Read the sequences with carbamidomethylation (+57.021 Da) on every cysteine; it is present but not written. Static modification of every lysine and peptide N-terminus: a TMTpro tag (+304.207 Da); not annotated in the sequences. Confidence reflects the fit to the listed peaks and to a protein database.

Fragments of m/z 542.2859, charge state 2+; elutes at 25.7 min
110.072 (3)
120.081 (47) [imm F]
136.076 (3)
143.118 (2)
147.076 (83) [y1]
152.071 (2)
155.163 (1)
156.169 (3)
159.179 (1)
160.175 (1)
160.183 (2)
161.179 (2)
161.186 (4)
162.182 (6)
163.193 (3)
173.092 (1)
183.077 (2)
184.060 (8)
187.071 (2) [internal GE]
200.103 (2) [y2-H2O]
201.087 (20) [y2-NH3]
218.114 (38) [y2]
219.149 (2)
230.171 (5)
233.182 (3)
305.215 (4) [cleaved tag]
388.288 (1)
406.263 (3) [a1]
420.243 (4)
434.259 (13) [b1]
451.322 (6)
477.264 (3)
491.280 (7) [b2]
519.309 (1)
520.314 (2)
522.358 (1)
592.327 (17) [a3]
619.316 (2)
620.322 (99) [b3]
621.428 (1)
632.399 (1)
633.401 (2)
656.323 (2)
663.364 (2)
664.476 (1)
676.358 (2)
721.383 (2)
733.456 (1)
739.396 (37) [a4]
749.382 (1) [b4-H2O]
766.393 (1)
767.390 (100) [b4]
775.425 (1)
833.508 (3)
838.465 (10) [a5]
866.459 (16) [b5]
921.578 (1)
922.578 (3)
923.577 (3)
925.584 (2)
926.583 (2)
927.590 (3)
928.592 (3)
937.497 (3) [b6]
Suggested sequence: EGEFVAQ - secure, 98%
PTMs: only the fixed ones; Monoisotopic mass: 1082.5569 Da; Mass error: +0.3 ppm; Explained intensity: 82%; Backbone bonds with an ion: 6 of 6; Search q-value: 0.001; Neutral mass: 1082.557 Da; Specificity: one end was not made by the enzyme

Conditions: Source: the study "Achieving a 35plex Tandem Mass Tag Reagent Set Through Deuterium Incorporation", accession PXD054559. The specimen is from Homo sapiens. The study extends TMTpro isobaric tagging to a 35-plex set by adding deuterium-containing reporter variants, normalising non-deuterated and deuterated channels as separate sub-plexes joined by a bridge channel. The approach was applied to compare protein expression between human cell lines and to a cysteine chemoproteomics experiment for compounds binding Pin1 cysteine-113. Sample conditions: material: cells. Proteolytic enzyme: trypsin. The experiment used HCD for fragmentation.